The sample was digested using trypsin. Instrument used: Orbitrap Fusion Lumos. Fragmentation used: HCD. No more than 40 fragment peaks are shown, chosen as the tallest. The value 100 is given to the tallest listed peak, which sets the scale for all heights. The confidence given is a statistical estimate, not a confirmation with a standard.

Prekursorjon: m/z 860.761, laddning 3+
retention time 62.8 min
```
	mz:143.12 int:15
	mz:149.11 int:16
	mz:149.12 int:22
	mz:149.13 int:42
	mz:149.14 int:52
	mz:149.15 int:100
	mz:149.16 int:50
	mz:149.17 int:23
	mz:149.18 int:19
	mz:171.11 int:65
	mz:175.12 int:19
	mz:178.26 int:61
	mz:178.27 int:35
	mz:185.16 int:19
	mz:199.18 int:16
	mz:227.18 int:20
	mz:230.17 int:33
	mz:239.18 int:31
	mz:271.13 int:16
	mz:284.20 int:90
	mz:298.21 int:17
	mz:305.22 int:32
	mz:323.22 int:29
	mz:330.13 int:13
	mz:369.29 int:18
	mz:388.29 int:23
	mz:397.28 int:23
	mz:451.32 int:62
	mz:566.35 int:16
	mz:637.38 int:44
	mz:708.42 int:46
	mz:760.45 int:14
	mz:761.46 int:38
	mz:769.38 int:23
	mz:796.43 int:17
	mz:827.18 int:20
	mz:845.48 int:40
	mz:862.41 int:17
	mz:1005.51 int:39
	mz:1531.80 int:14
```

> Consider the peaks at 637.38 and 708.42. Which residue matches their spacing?
The two peaks differ by 71.04; this matches alanine (A), residue mass 71.04.

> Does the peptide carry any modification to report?
Yes: carbamidomethylation on C12, carbamidomethylation on C16 and a TMTpro tag on K21.

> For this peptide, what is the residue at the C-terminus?
K (lysine).

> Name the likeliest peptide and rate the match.
  VAILVDDMADTC(cam)GTIC(cam)HAADK(tmtpro)	0.90

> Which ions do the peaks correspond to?
ion	m/z
a_2	143.12
b_2	171.11
b_3	284.20
int. AIL	298.21
cleaved tag	305.22
int. VDD	330.13
a_4	369.29
b_4	397.28
y_1	451.32
y_2	566.35
y_3	637.38
y_4	708.42
y_11^2	769.38
y_5	845.48
y_13^2	862.41
y_6	1005.51

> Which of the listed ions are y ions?
y1, y2, y3, y4, y5, y6, y11 and y13.

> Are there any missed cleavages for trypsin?
Count: 0.